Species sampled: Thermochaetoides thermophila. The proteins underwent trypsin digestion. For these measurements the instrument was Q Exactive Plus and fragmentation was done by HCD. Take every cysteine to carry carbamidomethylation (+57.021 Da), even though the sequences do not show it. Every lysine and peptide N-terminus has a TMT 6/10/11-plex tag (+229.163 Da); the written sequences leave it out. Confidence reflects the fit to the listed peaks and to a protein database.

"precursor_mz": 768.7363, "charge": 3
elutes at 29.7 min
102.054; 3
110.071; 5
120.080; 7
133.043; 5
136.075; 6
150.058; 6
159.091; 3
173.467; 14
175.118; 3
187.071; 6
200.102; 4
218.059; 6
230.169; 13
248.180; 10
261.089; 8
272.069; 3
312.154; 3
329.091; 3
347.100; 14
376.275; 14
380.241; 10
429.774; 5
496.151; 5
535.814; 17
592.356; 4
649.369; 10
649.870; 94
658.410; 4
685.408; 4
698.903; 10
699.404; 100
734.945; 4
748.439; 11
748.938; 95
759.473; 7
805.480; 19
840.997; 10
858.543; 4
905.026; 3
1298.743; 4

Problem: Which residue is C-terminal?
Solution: M, that is, methionine.

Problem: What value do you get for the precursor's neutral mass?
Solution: Result 2303.187 Da; calc: (m/z − 1.00728) × 3.

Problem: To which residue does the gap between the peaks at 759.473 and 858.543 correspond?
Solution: The gap amounts to 99.070; the matching residue is valine (V) at residue mass 99.068.

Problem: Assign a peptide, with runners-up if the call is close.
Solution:
* GKDVPDLDVVIAQCGEM, 0.99

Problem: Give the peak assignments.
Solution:
mz,ion
102.05,immonium E
133.04,immonium C(cam)
150.06,y1
187.07,GE internal
200.10,AQ internal
218.06,CG internal
230.17,intact tag
261.09,y2-H2O
312.15,DVP internal
329.09,CGE-H2O internal
347.10,CGE internal
380.24,b3++
429.77,b4++
496.15,y4
535.81,b6++
592.36,b7++
649.87,b8++
699.40,b9++
748.94,b10++
759.47,b3
805.48,b11++
841.00,b12++
858.54,b4
905.03,b13++
1298.74,b8

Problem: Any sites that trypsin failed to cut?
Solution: Number missed: 1, directly after K2.

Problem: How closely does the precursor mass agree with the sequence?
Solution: Calculation gives m/z 768.7375, hence an error of -1.6 ppm.